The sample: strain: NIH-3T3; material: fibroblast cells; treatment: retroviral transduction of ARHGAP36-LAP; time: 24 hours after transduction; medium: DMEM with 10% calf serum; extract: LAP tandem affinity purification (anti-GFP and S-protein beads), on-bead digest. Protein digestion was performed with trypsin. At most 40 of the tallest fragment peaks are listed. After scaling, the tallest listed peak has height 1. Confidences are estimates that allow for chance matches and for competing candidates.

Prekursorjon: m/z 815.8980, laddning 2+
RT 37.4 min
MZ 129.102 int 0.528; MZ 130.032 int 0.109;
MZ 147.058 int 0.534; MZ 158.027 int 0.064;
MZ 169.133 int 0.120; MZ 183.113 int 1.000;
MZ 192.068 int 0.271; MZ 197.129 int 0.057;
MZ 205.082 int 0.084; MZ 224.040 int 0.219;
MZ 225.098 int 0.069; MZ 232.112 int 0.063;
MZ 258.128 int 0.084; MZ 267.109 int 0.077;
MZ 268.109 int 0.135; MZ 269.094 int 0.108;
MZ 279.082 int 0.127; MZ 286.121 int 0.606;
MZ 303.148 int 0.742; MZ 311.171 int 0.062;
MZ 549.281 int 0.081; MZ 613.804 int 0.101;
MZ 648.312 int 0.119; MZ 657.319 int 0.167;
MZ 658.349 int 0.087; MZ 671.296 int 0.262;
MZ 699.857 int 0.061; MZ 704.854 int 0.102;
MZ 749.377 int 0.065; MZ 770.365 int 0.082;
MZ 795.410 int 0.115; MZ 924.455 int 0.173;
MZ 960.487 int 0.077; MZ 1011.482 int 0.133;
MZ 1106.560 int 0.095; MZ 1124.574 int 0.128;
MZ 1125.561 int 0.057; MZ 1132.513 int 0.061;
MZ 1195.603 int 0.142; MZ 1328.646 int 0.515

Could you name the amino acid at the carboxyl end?
The residue is aspartate (D).

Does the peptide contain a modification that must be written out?
Yes, modified as follows: propionamide on C1.

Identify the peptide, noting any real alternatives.
C[Propionamide]KPVNTFVHESLAD
Posterior probability: 99%

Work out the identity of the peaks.
  205.082 y2
  671.296 y6
  770.365 y7
  1132.513 y10
  1328.646 y12
  303.148 b2
  960.487 b8
  549.281 b9++
  613.804 b10++
  657.319 b11++
  749.377 b13++
  286.121 b2-NH3
  648.312 b11-H2O++
  704.854 b12-H2O++
  147.058 a1
  169.133 int. PV-CO
  197.129 int. PV
  267.109 int. HE
  311.171 int. PVN
  658.349 int. PVNTFV